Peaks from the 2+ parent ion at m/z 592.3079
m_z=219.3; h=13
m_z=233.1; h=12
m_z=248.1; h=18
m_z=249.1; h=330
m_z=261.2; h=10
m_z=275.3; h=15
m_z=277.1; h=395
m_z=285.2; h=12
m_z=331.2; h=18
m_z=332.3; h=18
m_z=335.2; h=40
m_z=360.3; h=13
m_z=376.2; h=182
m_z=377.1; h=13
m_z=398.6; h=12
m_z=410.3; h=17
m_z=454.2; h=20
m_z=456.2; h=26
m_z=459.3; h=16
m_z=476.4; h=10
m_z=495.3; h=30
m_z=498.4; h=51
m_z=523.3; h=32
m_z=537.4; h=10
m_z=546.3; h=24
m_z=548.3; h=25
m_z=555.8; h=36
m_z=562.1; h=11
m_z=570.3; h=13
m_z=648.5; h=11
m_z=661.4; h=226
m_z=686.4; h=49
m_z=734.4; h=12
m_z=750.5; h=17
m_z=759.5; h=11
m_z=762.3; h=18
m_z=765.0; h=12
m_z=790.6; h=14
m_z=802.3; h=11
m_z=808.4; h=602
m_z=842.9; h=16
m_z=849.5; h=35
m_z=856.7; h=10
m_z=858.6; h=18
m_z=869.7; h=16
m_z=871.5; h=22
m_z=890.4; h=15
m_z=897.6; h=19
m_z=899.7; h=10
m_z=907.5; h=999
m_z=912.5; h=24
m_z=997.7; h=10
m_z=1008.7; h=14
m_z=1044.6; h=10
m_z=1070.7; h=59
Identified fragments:
335.2 → y3 +STK
498.4 → y4 +Y
661.4 → y5 +Y
808.4 → y6 +F
907.5 → y7 +V
1070.7 → y8 +Y
277.1 → b2 +IY
376.2 → b3 +V
523.3 → b4 +F
686.4 → b5 +Y
849.5 → b6 +Y
249.1 → a2
495.3 → a4
377.1 → b3 iso1
First choice: IYVFYYSTK
P(correct): 99%
Modifications: none; Elemental formula: C60H82N10O15; Theoretical neutral mass: 1182.5961 Da; Error: +4.3 ppm; Explained intensity: 83%; Cleavages seen: 6 of 8; Precursor neutral mass: 1182.601 Da

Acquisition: The origin of the sample is Leishmania donovani. Sample details: strain: HU3; material: promastigote cells; time: mid-logarithmic growth phase; medium: RPMI with 10% fetal bovine serum and hemin. Digestion of the proteins employed trypsin. Spectra from LTQ Orbitrap Velos. Fragments were measured at unit resolution, so match them within 0.5 m/z.